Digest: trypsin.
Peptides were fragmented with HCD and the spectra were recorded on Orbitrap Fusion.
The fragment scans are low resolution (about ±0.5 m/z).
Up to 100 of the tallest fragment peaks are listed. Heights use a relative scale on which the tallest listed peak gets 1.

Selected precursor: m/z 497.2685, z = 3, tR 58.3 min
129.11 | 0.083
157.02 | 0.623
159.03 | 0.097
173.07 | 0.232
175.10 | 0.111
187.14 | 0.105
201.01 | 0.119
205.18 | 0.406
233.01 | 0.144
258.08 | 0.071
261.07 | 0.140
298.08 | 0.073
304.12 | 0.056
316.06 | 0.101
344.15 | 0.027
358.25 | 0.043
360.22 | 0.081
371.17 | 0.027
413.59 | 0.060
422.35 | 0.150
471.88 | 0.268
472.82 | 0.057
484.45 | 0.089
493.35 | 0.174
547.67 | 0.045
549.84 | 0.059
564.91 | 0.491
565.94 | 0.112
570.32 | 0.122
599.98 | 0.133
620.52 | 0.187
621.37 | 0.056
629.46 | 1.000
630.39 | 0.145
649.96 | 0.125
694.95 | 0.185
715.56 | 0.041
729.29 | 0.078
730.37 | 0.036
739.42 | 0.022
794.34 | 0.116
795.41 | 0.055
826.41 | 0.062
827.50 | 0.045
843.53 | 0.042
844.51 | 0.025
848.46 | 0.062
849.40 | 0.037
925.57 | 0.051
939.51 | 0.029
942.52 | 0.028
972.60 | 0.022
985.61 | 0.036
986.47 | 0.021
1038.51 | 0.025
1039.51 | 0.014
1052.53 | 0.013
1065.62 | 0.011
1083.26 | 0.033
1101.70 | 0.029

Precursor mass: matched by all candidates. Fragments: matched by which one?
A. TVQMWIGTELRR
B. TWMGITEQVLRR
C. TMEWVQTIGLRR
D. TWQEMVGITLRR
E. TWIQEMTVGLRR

The peptide is TMEWVQTIGLRR (C).

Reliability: near certain
Marked peaks:
y1-H2O 157.02
Imm-W 159.03
y1 175.10
a2 205.18
b2 233.01
b3-H2O 344.15
y6^2 358.25
y7^2 422.35
y8^2 471.88
y9^2 564.91
y10-H2O^2 620.52
y10^2 629.46
y11^2 694.95
y6 715.56
y7 843.53
y7 iso1 844.51
y8-NH3 925.57
y8 942.52